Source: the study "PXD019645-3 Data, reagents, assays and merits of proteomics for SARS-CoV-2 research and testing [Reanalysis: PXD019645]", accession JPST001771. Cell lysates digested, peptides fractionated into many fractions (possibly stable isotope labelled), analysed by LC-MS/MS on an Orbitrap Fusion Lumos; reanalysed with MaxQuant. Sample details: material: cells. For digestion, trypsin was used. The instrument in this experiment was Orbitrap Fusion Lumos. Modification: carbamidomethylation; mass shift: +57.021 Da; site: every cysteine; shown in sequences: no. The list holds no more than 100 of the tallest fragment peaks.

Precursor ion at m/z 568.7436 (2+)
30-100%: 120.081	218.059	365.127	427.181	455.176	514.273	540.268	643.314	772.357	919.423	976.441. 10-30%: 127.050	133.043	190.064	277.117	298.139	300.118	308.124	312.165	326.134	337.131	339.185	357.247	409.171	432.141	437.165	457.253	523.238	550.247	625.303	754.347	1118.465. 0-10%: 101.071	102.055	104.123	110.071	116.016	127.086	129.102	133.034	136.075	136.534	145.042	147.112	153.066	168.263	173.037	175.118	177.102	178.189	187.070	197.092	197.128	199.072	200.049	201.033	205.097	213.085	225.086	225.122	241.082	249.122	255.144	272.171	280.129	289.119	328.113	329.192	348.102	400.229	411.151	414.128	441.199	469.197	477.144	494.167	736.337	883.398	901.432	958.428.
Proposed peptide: CGFEEGGAGPR - confident, 99%
Modified residues: only the fixed ones
Formula: C46H69N15O17S
Calculated monoisotopic mass: 1135.4717 Da
Matched intensity: 58%
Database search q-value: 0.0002
Fragment annotation:
* 772.357 = y8
* 643.314 = y7
* 514.273 = y6
* 365.127 = b3
* 218.059 = b2
* 919.423 = y9
* 976.441 = y10
* 120.081 = imm F
* 133.043 = a1
* 754.347 = y8-H2O
* 277.117 = internal-FE
* 190.064 = a2
* 337.131 = a3
* 625.303 = y7-H2O
* 457.253 = y5
* 312.165 = y3-NH3
* 329.192 = y3
* 255.144 = y2-NH3
* 249.122 = internal-FE-CO
* 175.118 = y1
* 102.055 = imm E
* 400.229 = y4
* 272.171 = y2
* 494.167 = b4
* 200.049 = b2-H2O
* 958.428 = y10-H2O
* 205.097 = internal-GF
* 177.102 = internal-GF-CO
* 187.070 = internal-EG